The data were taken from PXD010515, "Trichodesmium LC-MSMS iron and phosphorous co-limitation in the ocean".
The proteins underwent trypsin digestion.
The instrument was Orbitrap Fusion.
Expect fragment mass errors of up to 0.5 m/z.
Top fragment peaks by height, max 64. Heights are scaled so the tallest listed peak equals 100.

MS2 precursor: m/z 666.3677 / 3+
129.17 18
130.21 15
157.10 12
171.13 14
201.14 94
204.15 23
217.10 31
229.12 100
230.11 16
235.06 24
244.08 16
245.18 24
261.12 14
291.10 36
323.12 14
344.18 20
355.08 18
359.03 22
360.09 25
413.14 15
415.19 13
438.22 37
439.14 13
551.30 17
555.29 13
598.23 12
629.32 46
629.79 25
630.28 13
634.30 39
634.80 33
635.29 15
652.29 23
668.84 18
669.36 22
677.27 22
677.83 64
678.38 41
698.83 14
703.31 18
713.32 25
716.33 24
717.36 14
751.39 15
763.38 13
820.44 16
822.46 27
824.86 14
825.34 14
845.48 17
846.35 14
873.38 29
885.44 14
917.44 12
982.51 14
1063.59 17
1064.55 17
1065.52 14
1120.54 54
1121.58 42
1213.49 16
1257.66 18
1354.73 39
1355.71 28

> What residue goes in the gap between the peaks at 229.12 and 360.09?
Between the peaks lies a gap of 130.97, matching methionine (M), for which the residue mass is 131.04.

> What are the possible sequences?
VEMIVAPHGAGLGITLFSGK [confident, 99%]

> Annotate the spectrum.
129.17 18 y1-H2O
130.21 15 unknown
157.10 12 unknown
171.13 14 unknown
201.14 94 a2
204.15 23 y2
217.10 31 unknown
229.12 100 b2
230.11 16 unknown
235.06 24 unknown
244.08 16 unknown
245.18 24 unknown
261.12 14 unknown
291.10 36 y3
323.12 14 unknown
344.18 20 unknown
355.08 18 unknown
359.03 22 unknown
360.09 25 b3
413.14 15 unknown
415.19 13 unknown
438.22 37 y4
439.14 13 y4 M+1
551.30 17 y5
555.29 13 unknown
598.23 12 unknown
629.32 46 y13++
629.79 25 unknown
630.28 13 unknown
634.30 39 y6-H2O
634.80 33 unknown
635.29 15 unknown
652.29 23 y6
668.84 18 y14-H2O++
669.36 22 unknown
677.27 22 unknown
677.83 64 y14++
678.38 41 unknown
698.83 14 unknown
703.31 18 unknown
713.32 25 y15++
716.33 24 unknown
717.36 14 unknown
751.39 15 unknown
763.38 13 y16++
820.44 16 unknown
822.46 27 y8
824.86 14 unknown
825.34 14 unknown
845.48 17 unknown
846.35 14 unknown
873.38 29 unknown
885.44 14 y18++
917.44 12 unknown
982.51 14 unknown
1063.59 17 y11
1064.55 17 unknown
1065.52 14 unknown
1120.54 54 y12
1121.58 42 y12 M+1
1213.49 16 unknown
1257.66 18 y13
1354.73 39 y14
1355.71 28 y14 M+1